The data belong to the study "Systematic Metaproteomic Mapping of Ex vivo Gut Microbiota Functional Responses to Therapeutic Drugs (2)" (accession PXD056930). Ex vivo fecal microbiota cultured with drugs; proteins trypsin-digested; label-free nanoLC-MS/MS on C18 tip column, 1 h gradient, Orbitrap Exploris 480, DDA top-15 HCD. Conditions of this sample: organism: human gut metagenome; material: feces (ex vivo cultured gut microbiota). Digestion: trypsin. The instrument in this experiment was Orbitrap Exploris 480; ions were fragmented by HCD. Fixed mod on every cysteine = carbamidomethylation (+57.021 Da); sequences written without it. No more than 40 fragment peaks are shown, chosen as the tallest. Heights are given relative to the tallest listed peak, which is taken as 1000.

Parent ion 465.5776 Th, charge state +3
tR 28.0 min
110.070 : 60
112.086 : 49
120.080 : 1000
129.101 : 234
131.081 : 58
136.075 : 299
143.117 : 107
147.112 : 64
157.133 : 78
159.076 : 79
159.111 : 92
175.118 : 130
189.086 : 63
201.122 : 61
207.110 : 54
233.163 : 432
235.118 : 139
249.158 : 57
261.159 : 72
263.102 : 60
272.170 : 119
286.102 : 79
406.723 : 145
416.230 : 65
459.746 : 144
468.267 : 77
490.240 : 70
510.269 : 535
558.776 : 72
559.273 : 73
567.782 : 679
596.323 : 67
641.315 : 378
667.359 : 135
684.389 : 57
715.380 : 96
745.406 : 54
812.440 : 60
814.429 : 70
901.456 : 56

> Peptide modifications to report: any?
No, none.

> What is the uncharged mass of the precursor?
Taking the proton mass 1.00728 off the m/z and then multiplying by 3 gives 1393.711 Da.

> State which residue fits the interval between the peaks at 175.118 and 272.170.
The spacing comes out at 97.052. That corresponds to proline (P), residue mass 97.053.

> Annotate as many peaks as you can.
y1 = 175.12 | y2 = 272.17 | y6 = 684.39 | y7(2+) = 416.23 | y8(2+) = 459.75 | y9(2+) = 510.27 | y10(2+) = 567.78 | y11(2+) = 641.32 | b2 = 261.16 | y4-17 = 468.27 | y5-17 = 596.32 | y6-17 = 667.36 | y7-17 = 814.43 | y8-17 = 901.46 | y10-18(2+) = 558.78 | y10-17(2+) = 559.27 | a2 = 233.16 | int TS = 189.09 | int FD = 263.10 | immonium R-17 = 112.09 | immonium F = 120.08

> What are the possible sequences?
1. LFDTSFAQGRPR | firm